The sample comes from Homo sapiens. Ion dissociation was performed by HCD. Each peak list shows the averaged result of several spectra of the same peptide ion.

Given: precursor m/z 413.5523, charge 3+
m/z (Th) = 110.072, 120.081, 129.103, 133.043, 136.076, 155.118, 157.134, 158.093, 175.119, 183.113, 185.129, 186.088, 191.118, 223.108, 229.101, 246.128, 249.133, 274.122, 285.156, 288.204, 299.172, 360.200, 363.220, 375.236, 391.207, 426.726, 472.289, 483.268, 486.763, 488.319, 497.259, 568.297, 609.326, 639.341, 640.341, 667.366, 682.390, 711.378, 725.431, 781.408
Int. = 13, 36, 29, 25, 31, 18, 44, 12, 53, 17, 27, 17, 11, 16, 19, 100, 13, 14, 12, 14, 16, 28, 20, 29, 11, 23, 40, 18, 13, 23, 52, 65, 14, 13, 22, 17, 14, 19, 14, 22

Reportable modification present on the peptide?
Yes, modified as follows: carbamidomethylation on C1.

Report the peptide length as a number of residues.
Length: 11 residues.

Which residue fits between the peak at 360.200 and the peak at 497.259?
The distance between the peaks is 137.059, which fits the residue mass of histidine (H), 137.059.

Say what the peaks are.
y1 +R (175.119) | y3 +AN (360.200) | y4 +H (497.259) | y4^2 (249.133) | y5 +A (568.297) | y6 +V (667.366) | y7 +N (781.408) | y7^2 (391.207) | y8^2 +A (426.726) | y9^2 +L (483.268) | b2 +C(cam)L (274.122) | y1-NH3 (158.093) | a1 (133.043) | a2 (246.128) | int LA-CO (157.134) | int LA (185.129) | int AN (186.088) | int ANV (285.156) | int LAN (299.172) | imm H (110.072)

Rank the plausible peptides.
C(cam)LLANVAHANR
Chance of being right: 0.99

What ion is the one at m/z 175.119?
The signal at m/z 175.119 is annotated y1: the last residue (R), charge 1+.

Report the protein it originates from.
Keratin, type I cuticular Ha7 (KRT37, O76014), residues 44 to 54; number of other genes with the same peptide: 1.

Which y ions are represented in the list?
y1, y3, y4, y5, y6, y7, y8 and y9.